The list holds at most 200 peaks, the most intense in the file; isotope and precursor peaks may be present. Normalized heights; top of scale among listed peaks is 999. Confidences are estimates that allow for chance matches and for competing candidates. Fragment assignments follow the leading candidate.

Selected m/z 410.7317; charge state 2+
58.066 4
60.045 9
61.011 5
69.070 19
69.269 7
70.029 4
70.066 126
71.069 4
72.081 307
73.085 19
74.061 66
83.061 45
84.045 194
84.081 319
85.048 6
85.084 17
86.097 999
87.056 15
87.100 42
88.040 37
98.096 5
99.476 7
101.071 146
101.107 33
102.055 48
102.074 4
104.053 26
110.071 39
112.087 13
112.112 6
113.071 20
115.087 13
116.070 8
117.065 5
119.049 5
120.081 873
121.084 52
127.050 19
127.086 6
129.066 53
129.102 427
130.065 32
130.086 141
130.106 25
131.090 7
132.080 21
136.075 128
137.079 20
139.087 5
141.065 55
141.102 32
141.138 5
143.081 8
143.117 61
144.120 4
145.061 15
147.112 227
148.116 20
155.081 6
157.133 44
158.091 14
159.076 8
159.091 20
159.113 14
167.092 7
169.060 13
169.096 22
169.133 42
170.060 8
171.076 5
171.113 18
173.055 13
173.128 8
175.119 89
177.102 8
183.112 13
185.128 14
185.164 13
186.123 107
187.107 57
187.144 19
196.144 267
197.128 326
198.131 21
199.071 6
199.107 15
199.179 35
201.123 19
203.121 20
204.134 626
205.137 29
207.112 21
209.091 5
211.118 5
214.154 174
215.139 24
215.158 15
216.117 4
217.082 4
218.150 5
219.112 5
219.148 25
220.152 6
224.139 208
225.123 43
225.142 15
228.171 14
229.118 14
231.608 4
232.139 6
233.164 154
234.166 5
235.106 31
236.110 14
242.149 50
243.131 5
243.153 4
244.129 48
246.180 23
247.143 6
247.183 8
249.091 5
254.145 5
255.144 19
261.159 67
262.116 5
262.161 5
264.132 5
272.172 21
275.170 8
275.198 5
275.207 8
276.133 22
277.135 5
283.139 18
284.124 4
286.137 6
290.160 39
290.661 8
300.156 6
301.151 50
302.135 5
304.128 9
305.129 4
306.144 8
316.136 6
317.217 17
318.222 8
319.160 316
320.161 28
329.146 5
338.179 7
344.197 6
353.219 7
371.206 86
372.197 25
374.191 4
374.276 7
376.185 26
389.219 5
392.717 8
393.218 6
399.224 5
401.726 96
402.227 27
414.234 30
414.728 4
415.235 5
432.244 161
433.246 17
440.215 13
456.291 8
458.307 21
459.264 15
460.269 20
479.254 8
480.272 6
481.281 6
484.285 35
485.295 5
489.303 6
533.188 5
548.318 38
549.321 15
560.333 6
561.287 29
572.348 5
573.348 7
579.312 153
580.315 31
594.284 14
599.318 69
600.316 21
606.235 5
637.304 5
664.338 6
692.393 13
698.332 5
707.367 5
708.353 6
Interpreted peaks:
- y1+, 147.112
- y2+, 204.134
- y3+, 319.160
- y4+, 432.244
- y5+, 579.312
- y5++, 290.160
- y6+, 692.393
- b2+, 242.149
- b3+, 389.219
- y1-H2O+, 129.102
- y1-NH3+, 130.086
- y2-H2O+, 186.123
- y2-NH3+, 187.107
- y3-H2O+, 301.151
- y3-NH3+, 302.135
- y4-H2O+, 414.234
- b2-H2O+, 224.139
- b2-NH3+, 225.123
- b3-H2O+, 371.206
- b4-H2O+, 484.285
- b5-H2O+, 599.318
- a1+, 101.071
- a2+, 214.154
- precursor-H2O++, 401.726
- int. DG-CO, 145.061
- int. DG, 173.055
- int. LD-CO, 201.123
- int. LD, 229.118
- int. LF-CO, 233.164
- int. LF, 261.159
- int. LDG, 286.137
- int. FLD, 376.185
- immonium Q-NH3, 84.045
- immonium K-NH3, 84.081
- immonium L/I, 86.097
- immonium D, 88.040
- immonium K, 101.107
- immonium F, 120.081
- immonium Q-NH3 iso1, 85.048
- immonium K-NH3 iso1, 85.084
- immonium L/I iso1, 87.100
- a1+ iso1, 102.074
- immonium F iso1, 121.084
- y1-H2O+ iso1, 130.106
- y1-NH3+ iso1, 131.090
- y1+ iso1, 148.116
- y2+ iso1, 205.137
- a2+ iso1, 215.158
- b2-H2O+ iso1, 225.142
- int. LF-CO iso1, 234.166
- b2+ iso1, 243.153
- int. LF iso1, 262.161
- y5++ iso1, 290.661
- y3+ iso1, 320.161
- precursor-H2O++ iso1, 402.227
- y4-H2O+ iso1, 415.235
- y4+ iso1, 433.246
- y5+ iso1, 580.315
- b5-H2O+ iso1, 600.316
Peptide: QLFLDGK
Certainty: very high, 99%
Alternatives: none in contention
PTMs: none
Chemical formula: C38H61N9O11
Bonds covered: 6 of 6
Protein: Uncharacterized protein (PTTT1_LOCUS54550, A0A8J9TGV1)
Position in protein: 66-72
Species: Phaeodactylum tricornutum

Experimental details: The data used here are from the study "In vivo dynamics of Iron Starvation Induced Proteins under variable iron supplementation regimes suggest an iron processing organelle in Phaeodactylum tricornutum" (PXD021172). Derived from Phaeodactylum tricornutum. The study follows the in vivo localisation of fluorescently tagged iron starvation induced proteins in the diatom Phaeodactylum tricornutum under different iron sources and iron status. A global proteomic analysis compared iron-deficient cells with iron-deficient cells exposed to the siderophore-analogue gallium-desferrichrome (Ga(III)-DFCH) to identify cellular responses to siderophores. Conditions of this sample: material: cells. Proteins were cut into peptides with trypsin. The mass spectrometer used for acquisition was Q Exactive Plus.